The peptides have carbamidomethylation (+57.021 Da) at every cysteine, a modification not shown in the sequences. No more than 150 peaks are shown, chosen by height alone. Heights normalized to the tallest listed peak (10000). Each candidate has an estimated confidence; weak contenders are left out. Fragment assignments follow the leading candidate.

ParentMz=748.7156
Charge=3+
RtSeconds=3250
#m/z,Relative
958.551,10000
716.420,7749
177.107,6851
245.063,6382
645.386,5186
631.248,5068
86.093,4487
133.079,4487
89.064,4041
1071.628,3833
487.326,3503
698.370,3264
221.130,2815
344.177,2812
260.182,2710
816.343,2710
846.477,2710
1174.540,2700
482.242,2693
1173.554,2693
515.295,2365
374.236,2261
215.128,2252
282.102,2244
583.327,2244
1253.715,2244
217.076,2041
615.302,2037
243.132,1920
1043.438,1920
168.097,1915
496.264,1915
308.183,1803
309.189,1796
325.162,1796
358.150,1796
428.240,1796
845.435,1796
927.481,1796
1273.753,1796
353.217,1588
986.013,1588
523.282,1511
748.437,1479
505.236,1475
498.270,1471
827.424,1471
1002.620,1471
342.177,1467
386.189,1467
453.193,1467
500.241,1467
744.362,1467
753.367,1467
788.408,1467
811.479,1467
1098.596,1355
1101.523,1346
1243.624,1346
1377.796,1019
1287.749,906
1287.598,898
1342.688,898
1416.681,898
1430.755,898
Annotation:
- 86.093: immonium L/I
- 217.076: a2
- 358.150: b3
- 374.236: y3
- 487.326: y4
- 631.248: b6
- 645.386: y6
- 716.420: y7
- 958.551: y9
- 1071.628: y10
Leading candidate: DELSDAIDSNLILEASAINIK
Confidence: 90%
Competing matches: none close
Precursor error: -12.6 ppm
Order not fixed by the main ion series: D1-L3, S4-A6, I7-L11, L13-E14, S16-A17, N19-K21

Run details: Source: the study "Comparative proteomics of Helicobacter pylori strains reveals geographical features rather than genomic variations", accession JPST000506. The sample: organism: Helicobacter pylori. Peptides were produced with trypsin as the protease.